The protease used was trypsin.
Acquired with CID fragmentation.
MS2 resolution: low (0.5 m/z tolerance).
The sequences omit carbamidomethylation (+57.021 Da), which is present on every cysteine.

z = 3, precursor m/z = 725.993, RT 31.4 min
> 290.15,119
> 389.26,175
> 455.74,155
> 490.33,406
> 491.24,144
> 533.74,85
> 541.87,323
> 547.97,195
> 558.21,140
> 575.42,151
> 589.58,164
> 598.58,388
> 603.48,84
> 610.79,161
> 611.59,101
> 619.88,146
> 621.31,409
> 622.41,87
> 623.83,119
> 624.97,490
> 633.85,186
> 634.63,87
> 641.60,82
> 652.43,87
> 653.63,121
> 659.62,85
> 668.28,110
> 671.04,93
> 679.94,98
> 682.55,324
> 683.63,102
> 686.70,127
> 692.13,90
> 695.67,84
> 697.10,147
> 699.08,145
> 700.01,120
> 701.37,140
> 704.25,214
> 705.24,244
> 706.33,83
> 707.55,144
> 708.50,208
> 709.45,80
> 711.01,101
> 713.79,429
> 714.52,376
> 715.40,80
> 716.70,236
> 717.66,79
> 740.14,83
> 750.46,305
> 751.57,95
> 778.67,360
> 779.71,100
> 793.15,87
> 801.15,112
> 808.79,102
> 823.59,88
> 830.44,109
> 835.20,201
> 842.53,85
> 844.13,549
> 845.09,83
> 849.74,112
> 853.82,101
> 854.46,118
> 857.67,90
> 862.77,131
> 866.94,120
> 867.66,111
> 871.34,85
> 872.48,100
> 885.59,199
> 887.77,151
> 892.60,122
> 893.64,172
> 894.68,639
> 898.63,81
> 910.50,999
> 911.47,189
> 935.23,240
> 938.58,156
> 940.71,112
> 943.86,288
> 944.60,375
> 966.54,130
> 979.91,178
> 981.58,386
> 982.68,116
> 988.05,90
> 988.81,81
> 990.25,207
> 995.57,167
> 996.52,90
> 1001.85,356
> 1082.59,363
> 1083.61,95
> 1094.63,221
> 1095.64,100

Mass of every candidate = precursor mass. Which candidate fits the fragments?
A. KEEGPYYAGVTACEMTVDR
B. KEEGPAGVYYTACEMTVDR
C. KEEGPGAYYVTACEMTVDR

A

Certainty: very strong, 99%
Explained peaks: 290.15: y2; 389.26: y3; 490.33: y4; 491.24: y4 M+1; 541.87: y9++; 547.97: b10++; 598.58: b11++; 619.88: y11++; 621.31: y5; 622.41: y5 M+1; 624.97: b12-H2O++; 713.79: b13++; 750.46: y6; 751.57: y6 M+1; 778.67: b14++; 844.13: b15++; 894.68: b16++; 910.50: y7; 911.47: y7 M+1; 938.58: b8; 981.58: y8; 982.68: y8 M+1; 995.57: b9; 996.52: b9 M+1; 1001.85: b18++; 1082.59: y9; 1083.61: y9 M+1; 1094.63: b10; 1095.64: b10 M+1